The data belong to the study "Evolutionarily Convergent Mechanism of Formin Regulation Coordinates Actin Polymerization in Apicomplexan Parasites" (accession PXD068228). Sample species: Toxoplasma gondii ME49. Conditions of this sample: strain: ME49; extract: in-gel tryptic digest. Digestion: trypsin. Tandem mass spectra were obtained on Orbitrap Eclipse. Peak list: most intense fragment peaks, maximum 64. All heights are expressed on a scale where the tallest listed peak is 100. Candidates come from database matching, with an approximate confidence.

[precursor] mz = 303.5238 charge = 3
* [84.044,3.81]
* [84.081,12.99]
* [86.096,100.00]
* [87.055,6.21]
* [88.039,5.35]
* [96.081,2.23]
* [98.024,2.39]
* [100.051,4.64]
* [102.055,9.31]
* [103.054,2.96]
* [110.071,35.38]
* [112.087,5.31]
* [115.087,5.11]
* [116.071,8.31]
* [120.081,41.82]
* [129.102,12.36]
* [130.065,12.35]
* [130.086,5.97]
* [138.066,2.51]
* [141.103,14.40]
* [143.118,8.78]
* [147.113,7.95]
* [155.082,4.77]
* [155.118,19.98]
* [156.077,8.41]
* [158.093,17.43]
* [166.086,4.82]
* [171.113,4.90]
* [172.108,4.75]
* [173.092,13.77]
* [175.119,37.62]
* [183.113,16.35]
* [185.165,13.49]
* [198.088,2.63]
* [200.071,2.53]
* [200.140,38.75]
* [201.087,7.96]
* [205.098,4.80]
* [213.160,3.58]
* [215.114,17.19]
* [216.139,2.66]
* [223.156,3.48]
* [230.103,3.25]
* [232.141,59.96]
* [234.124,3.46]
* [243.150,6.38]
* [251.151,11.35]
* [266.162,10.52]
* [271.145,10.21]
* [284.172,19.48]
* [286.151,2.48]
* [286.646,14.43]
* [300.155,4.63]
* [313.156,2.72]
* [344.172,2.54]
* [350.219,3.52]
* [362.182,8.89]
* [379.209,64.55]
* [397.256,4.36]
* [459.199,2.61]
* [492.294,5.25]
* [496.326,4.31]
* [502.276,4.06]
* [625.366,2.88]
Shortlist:
1) LVAEVLHK | high
Mods: none
Theoretical neutral mass: 907.5491 Da
Intensity explained: 32%
Cleavages seen: 6 of 7
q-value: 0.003
From protein: N-acyl-phosphatidylethanolamine-hydrolyzing phospholipase D family protein (TGME49_320490, A0A125YX08)
Protein positions: 985-992
Neutral mass: 907.550 Da
Explained peaks: 86.10: imm L/I, 110.07: imm H, 284.17: y2, 185.17: a2, 84.08: imm K-NH3, 129.10: y1-H2O, 266.16: y2-H2O, 102.06: imm E, 147.11: y1, 130.09: y1-NH3, 300.16: int(VAE), 397.26: y3, 496.33: y4, 84.04: imm E-H2O, 213.16: b2, 350.22: int(VLH), 625.37: y5